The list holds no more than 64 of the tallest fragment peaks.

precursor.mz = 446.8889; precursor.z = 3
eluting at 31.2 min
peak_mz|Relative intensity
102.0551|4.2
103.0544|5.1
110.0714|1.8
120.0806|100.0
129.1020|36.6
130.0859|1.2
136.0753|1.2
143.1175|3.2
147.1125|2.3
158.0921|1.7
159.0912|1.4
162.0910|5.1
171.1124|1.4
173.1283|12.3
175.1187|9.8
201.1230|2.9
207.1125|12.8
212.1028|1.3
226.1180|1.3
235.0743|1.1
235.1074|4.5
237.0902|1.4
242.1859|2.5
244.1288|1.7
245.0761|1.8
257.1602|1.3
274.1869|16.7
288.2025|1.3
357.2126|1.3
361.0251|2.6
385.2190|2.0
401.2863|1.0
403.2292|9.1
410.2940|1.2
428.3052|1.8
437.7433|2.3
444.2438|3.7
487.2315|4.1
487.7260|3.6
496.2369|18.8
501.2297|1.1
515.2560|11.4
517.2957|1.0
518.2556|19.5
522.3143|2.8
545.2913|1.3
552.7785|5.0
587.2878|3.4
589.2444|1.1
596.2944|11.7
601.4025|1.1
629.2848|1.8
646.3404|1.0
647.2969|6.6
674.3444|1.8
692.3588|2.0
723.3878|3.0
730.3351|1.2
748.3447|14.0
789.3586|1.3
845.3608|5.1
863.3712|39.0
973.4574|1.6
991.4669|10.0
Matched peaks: y_1 +R at 175.1187, y_2 +V at 274.1869, y_3 +E at 403.2292, y_4 +D at 518.2556, y_5 +E at 647.2969, y_6 +T at 748.3447, y_7 +D at 863.3712, y_8 +K at 991.4669, y_8++ at 496.2369, y_9++ +L at 552.7785, y_10++ +S at 596.2944, b_2 +FS at 235.1074, b_6 at 692.3588, y_1-NH3 at 158.0921, y_2-NH3 at 257.1602, y_3-H2O at 385.2190, y_4-NH3 at 501.2297, y_5-H2O at 629.2848, y_6-H2O at 730.3351, y_7-H2O at 845.3608, y_8-H2O at 973.4574, y_8-H2O++ at 487.2315, y_8-NH3++ at 487.7260, y_10-H2O++ at 587.2878, b_6-H2O at 674.3444, a_2 at 207.1125, SL-CO internal at 173.1283, SL internal at 201.1230, LK internal at 242.1859, KD internal at 244.1288, ED internal at 245.0761, LKD internal at 357.2126, SLKD internal at 444.2438, Imm-E at 102.0551, Imm-F at 120.0806
First choice: FSLKDTEDEVR
How sure: 99%
Mods: none; Error: -1.1 ppm; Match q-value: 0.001; Protein's organism: Homo sapiens; Precursor neutral mass: 1337.645 Da

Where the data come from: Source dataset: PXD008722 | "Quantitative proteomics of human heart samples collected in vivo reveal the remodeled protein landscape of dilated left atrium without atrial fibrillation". The sample is from Homo sapiens. Experimental condition: material: right atrium biopsy; clinical group: mitral valve regurgitation; fraction: 2. Protease: trypsin. MS instrument: Q Exactive | fragmentation: HCD.